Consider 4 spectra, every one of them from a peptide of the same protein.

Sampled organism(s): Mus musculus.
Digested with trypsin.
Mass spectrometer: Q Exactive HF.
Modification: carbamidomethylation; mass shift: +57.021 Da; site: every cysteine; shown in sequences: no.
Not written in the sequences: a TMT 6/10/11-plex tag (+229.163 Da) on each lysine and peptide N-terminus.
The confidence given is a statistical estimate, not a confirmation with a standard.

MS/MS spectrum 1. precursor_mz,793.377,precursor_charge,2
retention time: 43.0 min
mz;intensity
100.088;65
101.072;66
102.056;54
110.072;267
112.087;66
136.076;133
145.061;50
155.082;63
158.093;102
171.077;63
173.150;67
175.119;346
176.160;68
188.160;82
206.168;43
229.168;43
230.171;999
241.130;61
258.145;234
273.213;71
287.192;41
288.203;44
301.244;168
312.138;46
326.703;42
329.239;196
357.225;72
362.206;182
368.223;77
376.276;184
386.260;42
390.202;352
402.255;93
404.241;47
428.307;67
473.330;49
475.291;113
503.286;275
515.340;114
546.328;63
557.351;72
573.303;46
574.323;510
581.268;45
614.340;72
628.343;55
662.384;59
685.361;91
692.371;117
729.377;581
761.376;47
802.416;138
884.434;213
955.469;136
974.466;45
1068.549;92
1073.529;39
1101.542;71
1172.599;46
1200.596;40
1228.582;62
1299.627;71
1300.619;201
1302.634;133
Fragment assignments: [(175.119, "y1 +R"), (390.202, "b1 +C"), (503.286, "b2 +L"), (574.323, "b3 +A"), (802.416, "b5 +PM"), (158.093, "y1-NH3"), (357.225, "y3-CH4SO"), (573.303, "y5-CH4SO"), (1200.596, "b9-CH4SO"), (362.206, "a1"), (475.291, "a2"), (546.328, "a3"), (761.376, "precursor-CH4SO++"), (102.056, "imm E"), (112.087, "imm R-NH3"), (230.171, "tag ion")]
Peptide matches:
* CLAPMM[Oxidation]SEVM[Oxidation]R, 0.85
* CLAPM[Oxidation]MSEVM[Oxidation]R, 0.05
* CLAPM[Oxidation]M[Oxidation]SEVMR, 0.05
The fragments leave the site open.

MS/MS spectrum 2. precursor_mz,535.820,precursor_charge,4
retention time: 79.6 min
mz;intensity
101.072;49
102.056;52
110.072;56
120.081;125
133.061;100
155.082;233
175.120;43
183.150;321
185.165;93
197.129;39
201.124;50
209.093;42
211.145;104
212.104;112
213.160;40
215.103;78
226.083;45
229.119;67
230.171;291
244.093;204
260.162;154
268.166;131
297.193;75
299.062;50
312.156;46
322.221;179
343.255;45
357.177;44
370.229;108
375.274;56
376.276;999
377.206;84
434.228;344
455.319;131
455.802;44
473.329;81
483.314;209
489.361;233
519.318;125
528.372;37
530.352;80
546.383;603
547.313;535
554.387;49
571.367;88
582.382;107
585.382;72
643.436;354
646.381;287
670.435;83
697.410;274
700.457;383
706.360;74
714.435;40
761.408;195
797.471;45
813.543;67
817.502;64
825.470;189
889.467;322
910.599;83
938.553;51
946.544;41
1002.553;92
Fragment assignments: [(376.276, "y1 +K"), (489.361, "y2 +I"), (546.383, "y3 +G"), (643.436, "y4 +P"), (322.221, "y4++"), (700.457, "y5 +G"), (813.543, "y6 +L"), (910.599, "y7 +P"), (455.802, "y7++"), (797.471, "y13++"), (377.206, "b1 +M[Oxidation]"), (434.228, "b2 +G"), (547.313, "b3 +L"), (646.381, "b4 +V"), (761.408, "b5 +D"), (889.467, "b6 +Q"), (1002.553, "b7 +L"), (528.372, "y3-H2O"), (370.229, "b2-CH4SO"), (483.314, "b3-CH4SO"), (582.382, "b4-CH4SO"), (697.410, "b5-CH4SO"), (825.470, "b6-CH4SO"), (938.553, "b7-CH4SO"), (519.318, "a3"), (155.082, "int(GP)"), (183.150, "int(PL-CO)"), (185.165, "int(LV-CO)"), (201.124, "int(VE-CO)"), (211.145, "int(PL)"), (212.104, "int(GPG)"), (213.160, "int(LV)"), (215.103, "int(VD)"), (229.119, "int(VE)"), (244.093, "int(DQ)"), (268.166, "int(PLG)"), (357.177, "int(DQL)"), (101.072, "imm Q"), (102.056, "imm E"), (230.171, "tag ion")]
Peptide matches:
* M[Oxidation]GLVDQLVEPLGPGIK, 0.99

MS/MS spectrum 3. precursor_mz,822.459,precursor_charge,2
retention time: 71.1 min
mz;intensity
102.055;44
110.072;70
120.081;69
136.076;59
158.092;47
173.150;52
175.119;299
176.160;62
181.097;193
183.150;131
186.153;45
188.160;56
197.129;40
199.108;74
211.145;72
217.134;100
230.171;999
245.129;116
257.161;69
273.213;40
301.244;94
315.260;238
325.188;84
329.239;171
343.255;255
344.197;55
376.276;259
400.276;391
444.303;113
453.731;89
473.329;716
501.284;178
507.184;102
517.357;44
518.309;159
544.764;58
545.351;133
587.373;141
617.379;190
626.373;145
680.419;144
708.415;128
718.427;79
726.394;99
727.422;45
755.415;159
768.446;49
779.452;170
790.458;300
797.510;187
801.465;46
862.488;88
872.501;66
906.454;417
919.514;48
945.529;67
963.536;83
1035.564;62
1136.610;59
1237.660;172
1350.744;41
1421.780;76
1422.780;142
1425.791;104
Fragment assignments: [(175.119, "y1 +R"), (518.309, "y4 +PFV"), (617.379, "y5 +V"), (718.427, "y6 +T"), (343.255, "b1 +L"), (444.303, "b2 +T"), (545.351, "b3 +T"), (708.415, "b4 +Y"), (779.452, "b5 +A"), (158.092, "y1-NH3"), (257.161, "y2-NH3"), (501.284, "y4-NH3"), (801.465, "y7-CH4SO"), (872.501, "y8-CH4SO"), (1035.564, "y9-CH4SO"), (1136.610, "y10-CH4SO"), (1237.660, "y11-CH4SO"), (862.488, "b6-CH4SO"), (963.536, "b7-CH4SO"), (315.260, "a1"), (517.357, "a3"), (680.419, "a4"), (790.458, "precursor-CH4SO++"), (344.197, "int(VPF)"), (120.081, "imm F"), (136.076, "imm Y"), (230.171, "tag ion")]
Peptide matches:
* LTTYAM[Oxidation]TVPFVR, 0.99

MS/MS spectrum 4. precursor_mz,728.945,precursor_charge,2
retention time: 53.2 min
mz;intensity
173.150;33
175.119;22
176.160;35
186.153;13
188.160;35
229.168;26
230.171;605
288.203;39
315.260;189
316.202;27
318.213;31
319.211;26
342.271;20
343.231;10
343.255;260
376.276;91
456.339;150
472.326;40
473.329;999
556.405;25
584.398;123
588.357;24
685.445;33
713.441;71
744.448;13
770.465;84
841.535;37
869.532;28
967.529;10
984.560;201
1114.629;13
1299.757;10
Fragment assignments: [(376.276, "y1 +K"), (473.329, "y2 +P"), (588.357, "y3 +D"), (744.448, "y5 +GV"), (1114.629, "y8 +LQE"), (343.255, "b1 +I"), (456.339, "b2 +L"), (584.398, "b3 +Q"), (713.441, "b4 +E"), (770.465, "b5 +G"), (869.532, "b6 +V"), (984.560, "b7 +D"), (967.529, "b7-NH3"), (315.260, "a1"), (556.405, "a3"), (685.445, "a4"), (841.535, "a6"), (230.171, "tag ion")]
Peptide matches:
* ILQEGVDPK, 0.99

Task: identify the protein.
Trifunctional enzyme subunit alpha, mitochondrial (Hadha, Q8BMS1).

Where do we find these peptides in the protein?
MGLVDQLVEPLGPGIK (215-230), LTTYAMTVPFVR (268-279), CLAPMMSEVMR (550-560), ILQEGVDPK (561-569).

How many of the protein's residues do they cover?
Residues covered: 48; residues in the protein: 763; coverage: 6%.